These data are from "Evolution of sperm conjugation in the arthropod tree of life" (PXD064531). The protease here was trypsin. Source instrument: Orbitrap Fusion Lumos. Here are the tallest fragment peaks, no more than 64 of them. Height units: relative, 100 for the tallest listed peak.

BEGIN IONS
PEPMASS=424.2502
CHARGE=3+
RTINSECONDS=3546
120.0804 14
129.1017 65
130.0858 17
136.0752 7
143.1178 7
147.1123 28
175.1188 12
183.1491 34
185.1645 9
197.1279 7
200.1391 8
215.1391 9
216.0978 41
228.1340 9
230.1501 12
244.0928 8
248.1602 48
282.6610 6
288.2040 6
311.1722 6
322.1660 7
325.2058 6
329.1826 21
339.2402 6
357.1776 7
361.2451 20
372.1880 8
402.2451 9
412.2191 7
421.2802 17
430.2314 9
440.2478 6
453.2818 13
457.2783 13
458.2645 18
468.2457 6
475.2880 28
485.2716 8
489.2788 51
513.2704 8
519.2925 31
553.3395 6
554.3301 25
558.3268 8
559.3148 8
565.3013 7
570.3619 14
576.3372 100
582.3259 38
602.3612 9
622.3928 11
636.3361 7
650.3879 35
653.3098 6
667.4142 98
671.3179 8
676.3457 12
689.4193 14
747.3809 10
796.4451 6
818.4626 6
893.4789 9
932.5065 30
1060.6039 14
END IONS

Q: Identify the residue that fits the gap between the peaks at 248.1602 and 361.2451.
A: Between the peaks lies a gap of 113.0849, matching leucine or isoleucine (L/I), for which the residue mass is 113.0841.

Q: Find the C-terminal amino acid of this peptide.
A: Lysine, symbol K.

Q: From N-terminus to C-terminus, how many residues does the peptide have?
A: Peptide length = 11 residues.

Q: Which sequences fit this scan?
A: PLKNEITNLTK (99%)

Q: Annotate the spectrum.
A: 129.1017 y1-H2O; 130.0858 y1-NH3; 147.1123 y1; 183.1491 a2; 197.1279 int IT-H2O; 200.1391 int NL-CO; 215.1391 int IT; 216.0978 int TN; 228.1340 int NL; 230.1501 y2-H2O; 244.0928 int NE; 248.1602 y2; 282.6610 b5-H2O 2+; 311.1722 int ITN-H2O; 329.1826 int ITN; 339.2402 b3; 357.1776 int NEI; 361.2451 y3; 372.1880 int KNE; 430.2314 int TNLT; 453.2818 b4; 457.2783 y4-H2O; 458.2645 y4-NH3; 475.2880 y4; 485.2716 int LKNE; 554.3301 a5; 558.3268 y5-H2O; 559.3148 y5-NH3; 565.3013 b5-NH3; 576.3372 y5; 582.3259 b5; 689.4193 y6; 818.4626 y7; 893.4789 b8-NH3; 932.5065 y8; 1060.6039 y9

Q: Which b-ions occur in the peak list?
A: b3, b4 and b5.

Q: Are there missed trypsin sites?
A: 1 missed, following K3.